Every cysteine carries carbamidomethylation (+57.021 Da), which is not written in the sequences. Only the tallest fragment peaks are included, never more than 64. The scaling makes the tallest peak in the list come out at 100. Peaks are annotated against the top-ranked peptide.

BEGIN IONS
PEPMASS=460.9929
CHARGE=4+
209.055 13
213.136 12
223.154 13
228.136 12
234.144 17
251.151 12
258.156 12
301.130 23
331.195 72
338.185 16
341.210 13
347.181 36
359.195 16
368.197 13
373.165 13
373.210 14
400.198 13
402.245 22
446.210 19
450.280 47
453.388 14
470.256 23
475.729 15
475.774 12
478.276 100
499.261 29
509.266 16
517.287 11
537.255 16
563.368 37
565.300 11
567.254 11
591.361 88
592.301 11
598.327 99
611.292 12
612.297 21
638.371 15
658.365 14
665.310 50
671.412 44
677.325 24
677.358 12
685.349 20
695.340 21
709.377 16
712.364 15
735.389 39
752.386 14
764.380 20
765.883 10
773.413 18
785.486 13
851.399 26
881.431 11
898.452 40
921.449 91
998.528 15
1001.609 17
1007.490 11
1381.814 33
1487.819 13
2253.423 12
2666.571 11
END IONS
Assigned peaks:
234.144 y2
598.327 y5
735.389 y6
368.197 y6^2+
898.452 y7
499.261 y8^2+
592.301 y9^2+
685.349 y10^2+
764.380 y12^2+
658.365 b6
359.195 y6-H2O^2+
881.431 y7-NH3
373.210 int ITSA
400.198 int VYH
537.255 int VYHH
Peptide: VITSAWWVYHHQVSK
Probability correct: 0.99
Modified residues: none
Chemical formula: C88H125N23O21
Precursor error: +0.2 ppm
Matched intensity: 24%
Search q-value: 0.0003
Neutral mass: 1839.942 Da
Stretches of unproven order: V1-T3, S4-A5, H11-V13, S14-K15

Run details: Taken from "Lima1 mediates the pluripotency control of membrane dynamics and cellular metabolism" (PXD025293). In terms of species, the sample is from Mus musculus. The sample: treatment: proximity-dependent biotinylation of Lima1 interactors; extract: anti-biotin antibody enrichment of biotinylated peptides. Digestion of the proteins employed trypsin. MS instrument: timsTOF Pro. Fragments with a clear isotope pattern were recalculated as singly charged ions.